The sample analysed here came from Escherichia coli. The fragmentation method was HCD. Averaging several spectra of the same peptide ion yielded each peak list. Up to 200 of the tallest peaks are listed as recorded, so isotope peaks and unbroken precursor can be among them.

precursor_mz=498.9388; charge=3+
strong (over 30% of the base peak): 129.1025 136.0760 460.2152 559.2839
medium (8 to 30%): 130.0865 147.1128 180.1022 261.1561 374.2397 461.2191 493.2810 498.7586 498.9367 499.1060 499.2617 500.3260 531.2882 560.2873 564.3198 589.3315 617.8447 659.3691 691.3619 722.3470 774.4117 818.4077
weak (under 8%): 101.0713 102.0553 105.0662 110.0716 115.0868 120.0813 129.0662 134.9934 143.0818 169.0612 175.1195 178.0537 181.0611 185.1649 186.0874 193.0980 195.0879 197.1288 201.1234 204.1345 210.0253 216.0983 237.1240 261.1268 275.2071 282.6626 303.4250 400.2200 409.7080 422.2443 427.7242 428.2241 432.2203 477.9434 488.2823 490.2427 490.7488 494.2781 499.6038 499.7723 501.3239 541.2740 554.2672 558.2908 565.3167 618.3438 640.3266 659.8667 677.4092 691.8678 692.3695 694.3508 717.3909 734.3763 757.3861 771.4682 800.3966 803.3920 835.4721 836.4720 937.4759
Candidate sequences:
* LM(ox)GDKVSAIAAM(ox)KK, probability 99%
PTMs: oxidation on M2 and oxidation on M12
Chemical formula: C63H115N17O20S2
Intensity explained: 30%
Protein: Biotin carboxylase (accC, P24182)
Location: 112-125
Organism: Escherichia coli
Explained peaks: y1 = 147.1128, y2 = 275.2071, y3 = 422.2443, y4 = 493.2810, y5 = 564.3198, y5 2+ = 282.6626, y8 = 835.4721, y11 2+ = 589.3315, y12 2+ = 617.8447, y13 2+ = 691.3619, b2 = 261.1268, b8 = 818.4077, b8 2+ = 409.7080, y1-H2O = 129.1025, y1-NH3 = 130.0865, y5-CH4SO = 500.3260, y8-CH4SO = 771.4682, y13-CH4SO 2+ = 659.3691, b2-CH4SO = 197.1288, b8-H2O = 800.3966, p 3+ = 498.9367, internal GDKV = 400.2200, y4 iso1 = 494.2781, y5-CH4SO iso1 = 501.3239, y5 iso1 = 565.3167, y12 2+ iso1 = 618.3438, y13-CH4SO 2+ iso1 = 659.8667, y13 2+ iso1 = 691.8678, y13 2+ iso2 = 692.3695, y8 iso1 = 836.4720